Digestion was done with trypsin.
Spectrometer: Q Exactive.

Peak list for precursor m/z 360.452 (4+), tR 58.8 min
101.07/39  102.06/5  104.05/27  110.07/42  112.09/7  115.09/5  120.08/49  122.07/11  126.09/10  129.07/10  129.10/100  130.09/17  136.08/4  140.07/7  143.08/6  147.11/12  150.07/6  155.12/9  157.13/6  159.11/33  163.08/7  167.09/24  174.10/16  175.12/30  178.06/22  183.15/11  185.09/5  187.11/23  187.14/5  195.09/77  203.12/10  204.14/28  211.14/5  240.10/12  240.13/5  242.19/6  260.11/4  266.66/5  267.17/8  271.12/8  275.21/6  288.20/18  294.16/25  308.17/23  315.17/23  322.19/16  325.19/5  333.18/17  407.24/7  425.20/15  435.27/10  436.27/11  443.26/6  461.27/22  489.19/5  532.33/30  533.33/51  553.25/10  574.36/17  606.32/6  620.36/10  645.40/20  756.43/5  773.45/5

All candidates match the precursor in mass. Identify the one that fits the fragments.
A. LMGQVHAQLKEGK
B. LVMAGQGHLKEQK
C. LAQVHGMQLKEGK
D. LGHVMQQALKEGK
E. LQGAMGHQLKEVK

LGHVMQQALKEGK, labeled D.

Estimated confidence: 99%
Assigned peaks: {"immonium Q": 101.07, "immonium E": 102.06, "immonium M": 104.05, "immonium H": 110.07, "y(1)-H2O": 129.10, "y(1)-NH3": 130.09, "y(1)": 147.11, "y(3)²⁺": 167.09, "y(2)-NH3": 187.11, "y(2)": 204.14, "GHV internal": 294.16, "b(3)": 308.17, "y(3)-H2O": 315.17, "y(3)": 333.18, "b(4)": 407.24, "GHVM internal": 425.20, "y(4)-H2O": 443.26, "y(4)": 461.27, "y(5)": 574.36, "y(6)": 645.40, "y(7)-NH3": 756.43, "y(7)": 773.45}